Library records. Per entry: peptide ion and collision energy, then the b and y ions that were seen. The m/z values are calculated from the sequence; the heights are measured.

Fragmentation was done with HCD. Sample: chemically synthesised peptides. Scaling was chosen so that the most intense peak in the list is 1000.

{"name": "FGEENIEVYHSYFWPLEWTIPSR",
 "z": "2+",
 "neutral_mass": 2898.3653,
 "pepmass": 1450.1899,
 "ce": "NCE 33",
 "mass": [175.119,205.097,334.140,359.204,463.182,472.288,573.336,577.225,690.309,759.415,819.352,888.457,901.396,918.420,1001.541,1098.594,1218.543,1284.674,1305.575,1431.742,1468.638,1594.805,1615.706,1681.837,1818.896,1981.960],
 "abundance": [221,53,96,799,136,128,194,151,188,466,130,172,66,161,70,1000,199,431,134,308,82,285,96,496,309,263],
 "label": ["y(1)","b(2)","b(3)","y(3)","b(4)","y(4)","y(5)","b(5)","b(6)","y(6)","b(7)","y(7)","b(14)²⁺","b(8)","y(8)","y(9)","b(10)","y(10)","b(11)","y(11)","b(12)","y(12)","b(13)","y(13)","y(14)","y(15)"]}

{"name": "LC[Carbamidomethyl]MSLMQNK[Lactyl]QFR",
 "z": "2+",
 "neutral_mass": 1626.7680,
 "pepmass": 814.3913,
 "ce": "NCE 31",
 "mass": [175.119,274.122,322.187,450.246,512.256,589.772,612.314,650.362,653.801,677.834,727.335,736.319,764.405,892.464,1023.504,1136.588,1223.620,1354.661],
 "abundance": [1000,25,184,163,50,14,99,164,4,66,18,8,116,482,926,211,497,512],
 "label": ["y(1)","b(2)","y(2)","y(3)","y(7)²⁺","b(9)²⁺","y(9)²⁺","y(4)","b(10)²⁺","y(10)²⁺","b(11)²⁺","b(6)","y(5)","y(6)","y(7)","y(8)","y(9)","y(10)"]}

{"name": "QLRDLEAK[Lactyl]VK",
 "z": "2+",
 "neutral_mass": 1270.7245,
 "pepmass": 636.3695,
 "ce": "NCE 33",
 "mass": [147.113,242.150,246.181,380.234,446.297,517.334,646.377,759.461],
 "abundance": [542,63,340,78,291,442,798,1000],
 "label": ["y(1)","b(2)","y(2)","y(6)²⁺","y(3)","y(4)","y(5)","y(6)"]}

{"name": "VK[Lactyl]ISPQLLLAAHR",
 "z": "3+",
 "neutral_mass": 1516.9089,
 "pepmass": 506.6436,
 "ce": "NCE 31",
 "mass": [175.119,284.172,299.184,300.192,312.178,340.714,363.213,383.215,397.256,413.276,419.755,454.252,461.285,476.297,500.308,509.811,553.327,567.336,597.361,609.870,680.420,709.928,725.419,793.504,838.503,921.563,951.587,1018.616,1105.648],
 "abundance": [379,110,77,315,159,66,171,257,9,189,135,884,52,56,254,228,197,1000,35,84,415,31,354,253,194,5,6,25,39],
 "label": ["y(1)","y(5)²⁺","b(5)²⁺","b(2)","y(2)","y(6)²⁺","b(6)²⁺","y(3)","y(7)²⁺","b(3)","b(7)²⁺","y(4)","y(8)²⁺","b(8)²⁺","b(4)","y(9)²⁺","y(10)²⁺","y(5)","b(5)","y(11)²⁺","y(6)","y(12)²⁺","b(6)","y(7)","b(7)","y(8)","b(8)","y(9)","y(10)"]}

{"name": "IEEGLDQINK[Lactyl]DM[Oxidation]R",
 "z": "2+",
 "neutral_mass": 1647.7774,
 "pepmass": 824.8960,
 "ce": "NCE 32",
 "mass": [175.119,243.134,322.154,372.177,429.198,437.181,542.282,637.297,639.311,657.309,664.322,703.833,751.340,768.354,785.368,864.424,898.452,992.483,1107.510,1220.594,1277.615,1327.638,1406.658,1535.701],
 "abundance": [368,1000,467,137,240,281,78,285,98,117,5,81,953,42,158,407,44,345,812,34,253,16,118,35],
 "label": ["y(1)","b(2)","y(2)","b(3)","b(4)","y(3)","b(5)","y(4)","y(10)²⁺","b(6)","b(11)²⁺","y(11)²⁺","y(5)","y(12)²⁺","b(7)","y(6)","b(8)","y(7)","y(8)","y(9)","y(10)","b(11)","y(11)","y(12)"]}

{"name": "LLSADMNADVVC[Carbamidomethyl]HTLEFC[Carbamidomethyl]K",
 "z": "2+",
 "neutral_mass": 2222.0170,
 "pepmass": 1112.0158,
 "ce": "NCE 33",
 "mass": [147.113,227.175,307.143,314.207,385.245,454.212,500.271,583.254,696.339,797.386,931.419,934.445,1094.476,1193.544,1292.613,1407.640,1478.677,1527.693,1592.720],
 "abundance": [326,535,1000,530,181,730,234,430,331,497,315,562,800,553,245,479,351,233,276],
 "label": ["y(1)","b(2)","y(2)","b(3)","b(4)","y(3)","b(5)","y(4)","y(5)","y(6)","b(9)","y(7)","y(8)","y(9)","y(10)","y(11)","y(12)","b(14)","y(13)"]}

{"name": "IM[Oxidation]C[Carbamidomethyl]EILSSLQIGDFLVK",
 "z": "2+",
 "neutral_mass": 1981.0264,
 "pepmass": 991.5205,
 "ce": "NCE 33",
 "mass": [147.113,246.181,261.127,506.334,621.361,678.382,791.466,919.525,1032.609,1119.641,1206.673,1319.757,1432.841],
 "abundance": [377,266,806,559,206,522,388,206,204,320,1000,673,320],
 "label": ["y(1)","y(2)","b(2)","y(4)","y(5)","y(6)","y(7)","y(8)","y(9)","y(10)","y(11)","y(12)","y(13)"]}

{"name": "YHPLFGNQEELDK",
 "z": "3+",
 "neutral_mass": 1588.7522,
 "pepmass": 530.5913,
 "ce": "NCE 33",
 "mass": [147.113,262.140,301.130,358.182,375.224,398.182,415.203,504.266,511.266,633.309,658.335,715.356,761.368,829.399,932.432,957.458,1079.500],
 "abundance": [388,481,1000,33,280,95,86,354,376,354,212,247,121,65,77,23,63],
 "label": ["y(1)","y(2)","b(2)","b(6)²⁺","y(3)","b(3)","b(7)²⁺","y(4)","b(4)","y(5)","b(5)","b(6)","y(6)","b(7)","y(8)","b(8)","y(9)"]}

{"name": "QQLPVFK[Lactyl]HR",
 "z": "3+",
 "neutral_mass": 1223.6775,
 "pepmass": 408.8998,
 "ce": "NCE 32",
 "mass": [156.593,175.119,257.124,312.178,330.185,370.208,379.719,428.245,467.261,484.787,512.294,566.330,659.362,758.431,855.484,913.514],
 "abundance": [66,801,63,249,241,40,84,1000,11,103,246,11,701,177,78,6],
 "label": ["y(2)²⁺","y(1)","b(2)","y(2)","y(4)²⁺","b(3)","y(5)²⁺","y(6)²⁺","b(4)","y(7)²⁺","y(3)","b(5)","y(4)","y(5)","y(6)","b(7)"]}

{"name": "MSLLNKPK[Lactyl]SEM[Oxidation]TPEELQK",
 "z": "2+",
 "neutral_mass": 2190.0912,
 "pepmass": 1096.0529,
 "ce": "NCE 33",
 "mass": [147.113,275.171,388.255,517.298,743.393,752.864,844.441,991.477,1120.519,1207.551,1407.667,1504.720],
 "abundance": [88,101,126,103,662,440,170,75,56,263,89,1000],
 "label": ["y(1)","y(2)","y(3)","y(4)","y(6)","y(12)²⁺","y(7)","y(8)","y(9)","y(10)","y(11)","y(12)"]}

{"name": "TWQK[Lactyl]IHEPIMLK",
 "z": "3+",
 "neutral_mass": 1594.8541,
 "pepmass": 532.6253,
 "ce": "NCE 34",
 "mass": [147.113,260.197,288.134,301.191,391.237,434.241,590.842,601.374,654.871,730.417,747.911,867.476,980.560,1180.676],
 "abundance": [1000,469,400,76,233,234,310,537,181,217,98,360,239,82],
 "label": ["y(1)","y(2)","b(2)","y(5)²⁺","y(3)","y(7)²⁺","y(9)²⁺","y(5)","y(10)²⁺","y(6)","y(11)²⁺","y(7)","y(8)","y(9)"]}